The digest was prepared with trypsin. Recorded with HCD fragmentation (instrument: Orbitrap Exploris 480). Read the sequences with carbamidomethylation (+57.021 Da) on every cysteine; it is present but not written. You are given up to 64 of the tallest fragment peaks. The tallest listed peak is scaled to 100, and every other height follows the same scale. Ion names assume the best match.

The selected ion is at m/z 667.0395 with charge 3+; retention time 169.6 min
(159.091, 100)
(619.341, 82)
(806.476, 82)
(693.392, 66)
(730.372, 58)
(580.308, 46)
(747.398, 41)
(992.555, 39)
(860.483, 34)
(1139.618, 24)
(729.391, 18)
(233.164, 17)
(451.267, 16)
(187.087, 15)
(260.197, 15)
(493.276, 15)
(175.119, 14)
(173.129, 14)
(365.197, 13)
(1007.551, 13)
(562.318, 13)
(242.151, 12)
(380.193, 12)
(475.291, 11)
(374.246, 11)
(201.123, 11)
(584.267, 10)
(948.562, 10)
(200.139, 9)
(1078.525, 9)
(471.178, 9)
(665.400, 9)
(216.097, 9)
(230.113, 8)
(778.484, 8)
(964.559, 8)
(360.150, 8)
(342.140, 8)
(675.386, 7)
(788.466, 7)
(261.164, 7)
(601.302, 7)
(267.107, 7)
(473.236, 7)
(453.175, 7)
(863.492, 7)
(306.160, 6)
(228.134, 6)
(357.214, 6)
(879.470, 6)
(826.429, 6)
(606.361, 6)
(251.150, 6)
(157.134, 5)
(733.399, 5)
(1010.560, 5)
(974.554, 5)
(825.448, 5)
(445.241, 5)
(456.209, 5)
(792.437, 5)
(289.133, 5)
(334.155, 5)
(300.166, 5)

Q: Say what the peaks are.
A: y2 at 260.20 | y4 at 475.29 | y5 at 562.32 | y6 at 619.34 | y7 at 747.40 | y8 at 860.48 | y9 at 1007.55 | b2 at 201.12 | b4 at 451.27 | b5 at 580.31 | b6 at 693.39 | b7 at 806.48 | b8 at 992.56 | b9 at 1139.62 | y3-NH3 at 357.21 | y7-H2O at 729.39 | y7-NH3 at 730.37 | y7-H2O++ at 365.20 | b6-H2O at 675.39 | b7-H2O at 788.47 | b8-H2O at 974.55 | a2 at 173.13 | a6 at 665.40 | a7 at 778.48 | a8 at 964.56 | internal NI-CO at 200.14 | internal TN at 216.10 | internal NI at 228.13 | internal LQ at 242.15 | internal IH at 251.15 | internal HE at 267.11 | internal WF-CO at 306.16 | internal WF at 334.16 | internal GSTN at 360.15 | internal IHE at 380.19 | internal IIHE at 493.28 | W immonium at 159.09

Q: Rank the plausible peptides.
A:
#1 SIIHELLWFLQGSTNIK, probability 99%